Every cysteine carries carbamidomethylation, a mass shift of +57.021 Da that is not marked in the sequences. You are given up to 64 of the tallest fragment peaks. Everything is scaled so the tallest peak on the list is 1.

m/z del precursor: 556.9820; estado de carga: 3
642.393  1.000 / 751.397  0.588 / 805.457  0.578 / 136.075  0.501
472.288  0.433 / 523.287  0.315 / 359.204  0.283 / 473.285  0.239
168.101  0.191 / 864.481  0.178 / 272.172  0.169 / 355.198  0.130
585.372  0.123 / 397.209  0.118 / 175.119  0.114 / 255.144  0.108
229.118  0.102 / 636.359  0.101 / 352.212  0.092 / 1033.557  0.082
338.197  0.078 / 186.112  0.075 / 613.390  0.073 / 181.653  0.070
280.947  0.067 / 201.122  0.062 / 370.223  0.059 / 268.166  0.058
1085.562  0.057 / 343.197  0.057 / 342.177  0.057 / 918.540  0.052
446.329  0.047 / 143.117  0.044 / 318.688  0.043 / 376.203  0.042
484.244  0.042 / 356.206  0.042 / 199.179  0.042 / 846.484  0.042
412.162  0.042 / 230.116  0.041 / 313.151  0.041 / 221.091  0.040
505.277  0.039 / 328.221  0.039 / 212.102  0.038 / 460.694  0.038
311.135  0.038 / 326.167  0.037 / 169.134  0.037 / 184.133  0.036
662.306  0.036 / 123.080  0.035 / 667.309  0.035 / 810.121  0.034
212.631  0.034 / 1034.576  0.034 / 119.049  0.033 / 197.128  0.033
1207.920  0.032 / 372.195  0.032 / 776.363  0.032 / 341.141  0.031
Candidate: PVASPALDLYGLLSPR (confident, 99%)
Mods: none; Elemental formula: C77H125N19O22; Theoretical neutral mass: 1667.9247 Da; Bond coverage: 12 of 15; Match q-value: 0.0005; Protein match: Conserved protein (Rv1191, O05293); Species: Mycobacterium tuberculosis; Order not fixed by the main ion series: P1-V2, P5-A6, L7-D8
Peak assignments:
642.393  1.000 <y6> / 751.397  0.588 <b8> / 805.457  0.578 <y7> / 136.075  0.501 <imm(Y)>
472.288  0.433 <y4> / 523.287  0.315 <b6> / 359.204  0.283 <y3> / 473.285  0.239 <?>
168.101  0.191 <?> / 864.481  0.178 <b9> / 272.172  0.169 <y2> / 355.198  0.130 <b4>
585.372  0.123 <y5> / 397.209  0.118 <int PALD> / 175.119  0.114 <y1> / 255.144  0.108 <y2-NH3>
229.118  0.102 <int LD> / 636.359  0.101 <?> / 352.212  0.092 <?> / 1033.557  0.082 <?>
338.197  0.078 <?> / 186.112  0.075 <?> / 613.390  0.073 <?> / 181.653  0.070 <?>
280.947  0.067 <?> / 201.122  0.062 <int LS> / 370.223  0.059 <?> / 268.166  0.058 <b3>
1085.562  0.057 <?> / 343.197  0.057 <?> / 342.177  0.057 <y3-NH3> / 918.540  0.052 <y8>
446.329  0.047 <?> / 143.117  0.044 <?> / 318.688  0.043 <?> / 376.203  0.042 <?>
484.244  0.042 <?> / 356.206  0.042 <?> / 199.179  0.042 <?> / 846.484  0.042 <?>
412.162  0.042 <?> / 230.116  0.041 <?> / 313.151  0.041 <?> / 221.091  0.040 <int YG>
505.277  0.039 <b6-H2O> / 328.221  0.039 <?> / 212.102  0.038 <?> / 460.694  0.038 <?>
311.135  0.038 <?> / 326.167  0.037 <?> / 169.134  0.037 <a2> / 184.133  0.036 <?>
662.306  0.036 <?> / 123.080  0.035 <?> / 667.309  0.035 <?> / 810.121  0.034 <?>
212.631  0.034 <?> / 1034.576  0.034 <?> / 119.049  0.033 <?> / 197.128  0.033 <b2>
1207.920  0.032 <?> / 372.195  0.032 <?> / 776.363  0.032 <?> / 341.141  0.031 <?>

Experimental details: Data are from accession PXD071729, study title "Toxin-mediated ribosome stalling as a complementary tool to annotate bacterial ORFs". Species sampled: Mycobacterium tuberculosis H37Rv. Proteins were proteolysed with trypsin. Analysis was carried out on Orbitrap Eclipse.